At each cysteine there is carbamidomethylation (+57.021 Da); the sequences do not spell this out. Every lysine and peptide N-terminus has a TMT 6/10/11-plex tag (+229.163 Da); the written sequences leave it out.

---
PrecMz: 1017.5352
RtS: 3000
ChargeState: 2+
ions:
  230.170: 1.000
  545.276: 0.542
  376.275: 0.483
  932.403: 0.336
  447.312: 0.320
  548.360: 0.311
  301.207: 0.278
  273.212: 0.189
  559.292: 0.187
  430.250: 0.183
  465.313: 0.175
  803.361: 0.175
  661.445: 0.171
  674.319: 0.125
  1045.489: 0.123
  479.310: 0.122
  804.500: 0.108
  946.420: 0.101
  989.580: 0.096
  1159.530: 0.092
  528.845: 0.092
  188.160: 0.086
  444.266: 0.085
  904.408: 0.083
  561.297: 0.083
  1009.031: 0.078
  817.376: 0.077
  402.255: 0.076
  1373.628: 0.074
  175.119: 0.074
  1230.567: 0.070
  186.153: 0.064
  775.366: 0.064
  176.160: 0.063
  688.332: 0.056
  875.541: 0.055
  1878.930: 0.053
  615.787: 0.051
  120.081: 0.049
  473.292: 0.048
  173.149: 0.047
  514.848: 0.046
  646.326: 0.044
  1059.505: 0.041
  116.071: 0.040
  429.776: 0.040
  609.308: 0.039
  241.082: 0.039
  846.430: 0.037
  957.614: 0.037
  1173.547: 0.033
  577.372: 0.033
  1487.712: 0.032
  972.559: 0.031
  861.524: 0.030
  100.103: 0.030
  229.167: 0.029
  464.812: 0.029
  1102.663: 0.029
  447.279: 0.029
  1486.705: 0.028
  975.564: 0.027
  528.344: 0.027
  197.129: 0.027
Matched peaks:
y1+ 376.275
y2+ 447.312
y3+ 548.360
y4+ 661.445
y5+ 804.500
y6+ 875.541
y7+ 989.580
y8+ 1102.663
b1+ 301.207
b2+ 430.250
b3+ 545.276
b4+ 674.319
b5+ 803.361
b6+ 932.403
b7+ 1045.489
b8+ 1159.530
b9+ 1230.567
b10+ 1373.628
b11+ 1486.705
y7-NH3+ 972.559
a1+ 273.212
a2+ 402.255
a4+ 646.326
a5+ 775.366
a6+ 904.408
cleaved tag 230.170
b11+ M+1 1487.712
Ranked matches:
1. AEDEEEINAE[Methyl]LTAK	0.90
Calculated monoisotopic mass: 2033.0570 Da
Mass error: -0.6 ppm
Share of listed intensity explained: 70%
Measured neutral mass: 2033.056 Da

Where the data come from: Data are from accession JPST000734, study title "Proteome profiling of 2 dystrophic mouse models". This one is from Mus musculus. The sample: strain: C57BL/6 background; material: tibialis anterior muscle; health: mixed: healthy and Duchenne muscular dystrophy models; time: 16 weeks of age; multiplexed genotypes: wild type, mdx, mdx52 (3 mice each); fraction: IEF fraction 12. The protein sample was treated with trypsin for digestion. Mass spectrometer Q Exactive, fragmentation HCD.